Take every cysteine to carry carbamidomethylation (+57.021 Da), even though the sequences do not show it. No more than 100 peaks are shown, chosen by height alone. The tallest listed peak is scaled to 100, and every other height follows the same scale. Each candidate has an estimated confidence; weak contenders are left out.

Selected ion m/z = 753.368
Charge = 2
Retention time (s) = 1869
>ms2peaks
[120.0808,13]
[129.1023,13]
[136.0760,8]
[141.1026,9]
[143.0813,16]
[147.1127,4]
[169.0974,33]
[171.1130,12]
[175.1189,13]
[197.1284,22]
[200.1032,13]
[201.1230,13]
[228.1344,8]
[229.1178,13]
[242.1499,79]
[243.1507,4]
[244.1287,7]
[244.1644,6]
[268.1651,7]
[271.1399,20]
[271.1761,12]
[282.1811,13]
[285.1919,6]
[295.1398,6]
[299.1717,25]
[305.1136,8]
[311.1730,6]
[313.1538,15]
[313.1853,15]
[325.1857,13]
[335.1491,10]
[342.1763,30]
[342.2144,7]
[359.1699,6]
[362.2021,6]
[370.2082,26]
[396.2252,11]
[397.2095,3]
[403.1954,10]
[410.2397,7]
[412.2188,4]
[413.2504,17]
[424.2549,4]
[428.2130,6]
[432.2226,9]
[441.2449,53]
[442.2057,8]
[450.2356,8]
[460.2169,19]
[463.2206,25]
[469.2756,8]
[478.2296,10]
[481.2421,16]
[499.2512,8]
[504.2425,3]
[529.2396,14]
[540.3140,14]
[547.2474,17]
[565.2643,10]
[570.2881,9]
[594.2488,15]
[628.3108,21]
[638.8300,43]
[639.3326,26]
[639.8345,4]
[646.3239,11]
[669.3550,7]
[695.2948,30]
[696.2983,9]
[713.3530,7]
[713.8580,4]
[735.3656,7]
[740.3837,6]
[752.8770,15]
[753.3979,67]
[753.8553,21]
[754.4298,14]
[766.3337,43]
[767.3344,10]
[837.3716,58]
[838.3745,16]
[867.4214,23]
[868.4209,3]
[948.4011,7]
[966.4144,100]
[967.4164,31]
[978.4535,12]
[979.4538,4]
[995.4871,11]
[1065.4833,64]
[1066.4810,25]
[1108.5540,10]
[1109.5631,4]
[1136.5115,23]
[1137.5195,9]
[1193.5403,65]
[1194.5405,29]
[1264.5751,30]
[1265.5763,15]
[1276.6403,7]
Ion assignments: y8 (966.4144), b3 (242.1499), y11 (1193.5403), y9 (1065.4833), y7 (837.3716), b6 (441.2449), y6 (766.3337), y8 isotope (967.4164), y12 (1264.5751), y5 (695.2948), y11 isotope (1194.5405), b5 (370.2082), y9 isotope (1066.4810), internal-AVAG (299.1717), y10 (1136.5115), a6 (413.2504), b2 (143.0813), y7 isotope (838.3745), b4 (313.1853), y12 isotope (1265.5763), y4 (594.2488), b7 (540.3140), internal-VE-CO (201.1230), y1 (175.1189), internal-VE (229.1178), internal-AGA (200.1032), internal-AV (171.1130), y6 isotope (767.3344), y2 (335.1491), y10 isotope (1137.5195), y5 isotope (696.2983), internal-VAG (228.1344), b8 (669.3550), a5 (342.2144), y8-H2O (948.4011), internal-AAT (244.1287), a4 (285.1919), b3 isotope (243.1507)
Proposed sequence: AAVAGAVEAATMQCR (99%)
Mods: only the fixed ones | Chemical formula: C60H104N20O21S2 | Intensity explained: 55% | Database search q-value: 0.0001 | Source protein: Pyrroline-5-carboxylate reductase (PSYICH_LOCUS8527, A0A9P0GCL4) | Protein positions: 255-269 | Taxon: Psylliodes chrysocephalus

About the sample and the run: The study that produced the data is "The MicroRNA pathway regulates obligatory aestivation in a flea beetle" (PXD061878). Source species: Psylliodes chrysocephalus. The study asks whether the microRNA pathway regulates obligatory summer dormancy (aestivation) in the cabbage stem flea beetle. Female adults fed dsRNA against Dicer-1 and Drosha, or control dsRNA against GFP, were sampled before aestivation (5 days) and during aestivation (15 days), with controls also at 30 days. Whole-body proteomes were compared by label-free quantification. Sample details: material: whole body, adult females (pool of 4). Peptides were generated by digestion with trypsin. Peptides were fragmented with HCD and the spectra were recorded on Q Exactive.